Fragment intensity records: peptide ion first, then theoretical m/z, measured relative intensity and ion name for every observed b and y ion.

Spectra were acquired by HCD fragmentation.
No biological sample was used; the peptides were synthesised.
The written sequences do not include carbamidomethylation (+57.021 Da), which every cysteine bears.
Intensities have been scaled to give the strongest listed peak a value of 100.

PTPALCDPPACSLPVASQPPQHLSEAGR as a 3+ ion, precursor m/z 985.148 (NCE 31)
175.119 | 5 = y1; 199.108 | 12 = b2
232.140 | 4 = y2; 296.160 | 2 = b3
303.178 | 9 = y3; 367.198 | 16 = b4
385.201 | 2 = y7^2; 432.220 | 4 = y4
449.230 | 2 = y8^2; 480.282 | 11 = b5
497.757 | 8 = y9^2; 519.252 | 13 = y5
546.283 | 82 = y10^2; 632.336 | 9 = y6
640.312 | 9 = b6; 653.829 | 3 = y12^2
689.347 | 4 = y13^2; 755.339 | 28 = b7
769.395 | 11 = y7; 787.408 | 11 = y15^2
852.392 | 3 = b8; 897.454 | 2 = y8
967.481 | 5 = y18^2; 994.506 | 17 = y9
1020.482 | 6 = b10; 1091.559 | 100 = y10
1100.052 | 39 = y21^2; 1180.513 | 3 = b11
1219.618 | 7 = y11; 1237.581 | 3 = y23^2
1267.545 | 6 = b12; 1306.650 | 14 = y12
1377.687 | 10 = y13; 1380.629 | 12 = b13
1476.755 | 3 = y14; 1573.808 | 21 = y15

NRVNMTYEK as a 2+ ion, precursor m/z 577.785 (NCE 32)
147.113 | 100 = y1; 271.151 | 6 = b2
276.155 | 24 = y2; 358.679 | 6 = b6^2
439.219 | 15 = y3; 440.211 | 6 = b7^2
484.263 | 15 = b4; 615.303 | 21 = b5
716.351 | 52 = b6; 879.414 | 61 = b7
884.418 | 11 = y7; 1008.457 | 64 = b8

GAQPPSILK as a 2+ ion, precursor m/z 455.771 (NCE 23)
129.066 | 15 = b2; 147.113 | 4 = y1
257.124 | 15 = b3; 260.197 | 3 = y2
279.186 | 2 = y5^2; 327.713 | 4 = y6^2
354.177 | 1 = b4; 373.281 | 1 = y3
391.742 | 2 = y7^2; 427.261 | 1 = y8^2
460.313 | 2 = y4; 557.366 | 9 = y5
651.346 | 1 = b7; 654.419 | 100 = y6
764.430 | 1 = b8; 782.477 | 3 = y7

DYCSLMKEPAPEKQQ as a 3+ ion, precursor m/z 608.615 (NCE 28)
147.076 | 100 = y1; 275.135 | 5 = y2
279.098 | 11 = b2; 315.166 | 38 = y5^2
399.211 | 6 = y7^2; 403.230 | 8 = y3
439.128 | 5 = b3; 514.215 | 2 = b8^2
532.273 | 7 = y4; 562.741 | 4 = b9^2
593.300 | 8 = y10^2; 629.325 | 62 = y5
639.244 | 3 = b5; 649.842 | 5 = y11^2
693.358 | 18 = y12^2; 700.362 | 8 = y6
773.374 | 20 = y13^2; 797.415 | 17 = y7
1027.422 | 10 = b8; 1195.512 | 3 = b10

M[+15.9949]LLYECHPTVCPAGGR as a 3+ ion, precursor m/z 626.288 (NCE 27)
175.119 | 1 = y1; 229.130 | 2 = y5^2
232.140 | 1 = y2; 261.127 | 29 = b2
289.162 | 1 = y3; 309.145 | 2 = y6^2
360.199 | 1 = y4; 374.211 | 28 = b3
457.252 | 11 = y5; 457.729 | 12 = y9^2
482.207 | 1 = b7^2; 526.259 | 6 = y10^2
537.274 | 1 = b4; 581.257 | 1 = b9^2
606.274 | 14 = y11^2; 617.282 | 9 = y6
630.791 | 1 = b10^2; 666.317 | 1 = b5
670.795 | 18 = y12^2; 710.807 | 1 = b11^2
716.351 | 4 = y7; 752.327 | 98 = y13^2
794.852 | 1 = b13^2; 808.869 | 100 = y14^2
817.398 | 2 = y8; 826.347 | 1 = b6
865.411 | 12 = y15^2; 914.451 | 26 = y9
963.406 | 1 = b7; 1051.510 | 2 = y10
1161.507 | 1 = b9; 1211.541 | 1 = y11
1260.575 | 1 = b10; 1340.583 | 1 = y12

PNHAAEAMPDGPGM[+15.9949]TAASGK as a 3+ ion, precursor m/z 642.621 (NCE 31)
147.113 | 5 = y1; 204.134 | 8 = y2
291.166 | 12 = y3; 310.643 | 3 = b6^2
346.162 | 34 = b7^2; 349.162 | 7 = b3
362.203 | 6 = y4; 411.682 | 5 = b8^2
418.203 | 27 = y9^2; 420.199 | 10 = b4
433.241 | 6 = y5; 446.713 | 24 = y10^2
491.236 | 9 = b5; 504.227 | 3 = y11^2
534.288 | 10 = y6; 552.753 | 100 = y12^2
618.273 | 4 = y13^2; 620.279 | 16 = b6
691.316 | 78 = b7; 738.345 | 14 = y8
822.356 | 61 = b8; 835.398 | 19 = y9
892.419 | 26 = y10; 1007.446 | 15 = y11
1034.436 | 5 = b10; 1091.458 | 4 = b11
1104.499 | 34 = y12

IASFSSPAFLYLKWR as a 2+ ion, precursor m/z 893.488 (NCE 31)
175.119 | 16 = y1; 185.128 | 23 = b2
272.160 | 24 = b3; 361.198 | 13 = y2
489.293 | 14 = y3; 506.261 | 4 = b5
597.345 | 23 = y9^2; 602.377 | 9 = y4
640.861 | 10 = y10^2; 684.377 | 7 = y11^2
757.911 | 7 = y12^2; 765.441 | 18 = y5
801.427 | 13 = y13^2; 836.946 | 5 = y14^2
878.525 | 18 = y6; 1025.593 | 13 = y7
1096.630 | 8 = y8; 1193.683 | 100 = y9
1280.715 | 33 = y10; 1367.747 | 38 = y11
1514.815 | 8 = y12; 1601.848 | 7 = y13

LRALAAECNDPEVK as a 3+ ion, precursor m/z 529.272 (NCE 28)
147.113 | 37 = y1; 246.181 | 19 = y2
263.179 | 4 = b5^2; 270.192 | 3 = b2
298.698 | 10 = b6^2; 341.230 | 4 = b3
351.177 | 4 = y6^2; 363.219 | 14 = b7^2
431.192 | 20 = y7^2; 443.234 | 5 = b8^2
454.314 | 19 = b4; 472.277 | 95 = y4
495.713 | 3 = y8^2; 500.256 | 2 = b9^2
525.351 | 79 = b5; 557.769 | 6 = b10^2
587.304 | 49 = y5; 596.388 | 100 = b6
701.346 | 60 = y6; 725.430 | 80 = b7
861.377 | 60 = y7; 885.461 | 7 = b8
990.420 | 10 = y8; 1114.531 | 6 = b10

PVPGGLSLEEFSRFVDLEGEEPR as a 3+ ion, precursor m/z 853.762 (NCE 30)
175.119 | 6 = y1; 197.128 | 30 = b2
272.172 | 15 = y2; 401.214 | 3 = y3
587.278 | 6 = y5; 716.321 | 3 = y6
717.355 | 5 = y12^2; 790.889 | 3 = y13^2
829.405 | 11 = y7; 855.410 | 7 = y14^2
919.931 | 11 = y15^2; 944.432 | 5 = y8
976.473 | 11 = y16^2; 1019.989 | 21 = y17^2
1076.531 | 4 = y18^2; 1105.042 | 6 = y19^2
1133.553 | 20 = y20^2; 1182.079 | 100 = y21^2

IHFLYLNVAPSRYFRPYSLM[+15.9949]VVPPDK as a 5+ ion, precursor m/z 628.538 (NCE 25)
147.113 | 9 = y1; 228.626 | 7 = y4^2
251.150 | 22 = b2; 337.687 | 2 = b5^2
359.193 | 8 = y3; 394.229 | 6 = b6^2
398.219 | 19 = b3; 401.212 | 3 = y7^2
451.250 | 8 = b7^2; 456.245 | 100 = y4
500.784 | 11 = b8^2; 511.303 | 22 = b4
555.314 | 7 = y5; 654.382 | 5 = y6
674.366 | 60 = b5; 690.028 | 88 = y17^3
709.379 | 5 = y12^2; 713.707 | 63 = y18^3
742.393 | 12 = b18^3; 746.729 | 36 = y19^3
780.088 | 17 = b19^3; 784.744 | 56 = y20^3
787.450 | 18 = b6; 822.438 | 11 = y21^3
829.100 | 15 = b20^3; 862.123 | 16 = b21^3
901.493 | 25 = b7; 1000.561 | 5 = b8

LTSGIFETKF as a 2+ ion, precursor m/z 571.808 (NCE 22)
166.086 | 13 = y1; 215.139 | 49 = b2
294.181 | 8 = y2; 302.171 | 1 = b3
359.193 | 7 = b4; 392.716 | 1 = y6^2
395.229 | 8 = y3; 464.742 | 5 = y8^2
472.277 | 13 = b5; 489.269 | 6 = b9^2
515.266 | 5 = y9^2; 524.271 | 7 = y4
619.345 | 3 = b6; 671.340 | 33 = y5
748.388 | 4 = b7; 784.424 | 5 = y6
841.445 | 15 = y7; 849.435 | 6 = b8
928.477 | 100 = y8; 977.530 | 9 = b9
1029.525 | 21 = y9

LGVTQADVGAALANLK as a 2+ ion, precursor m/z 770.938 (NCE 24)
147.113 | 29 = y1; 171.113 | 21 = b2
260.197 | 23 = y2; 270.181 | 19 = b3
371.229 | 22 = b4; 374.240 | 16 = y3
445.277 | 27 = y4; 499.287 | 31 = b5
558.361 | 11 = y5; 570.325 | 29 = b6
636.351 | 33 = y13^2; 685.352 | 33 = b7
685.886 | 27 = y14^2; 757.457 | 100 = y8
784.420 | 32 = b8; 841.441 | 18 = b9
856.525 | 18 = y9; 912.479 | 27 = b10
971.552 | 53 = y10; 983.516 | 19 = b11
1042.589 | 59 = y11; 1170.648 | 22 = y12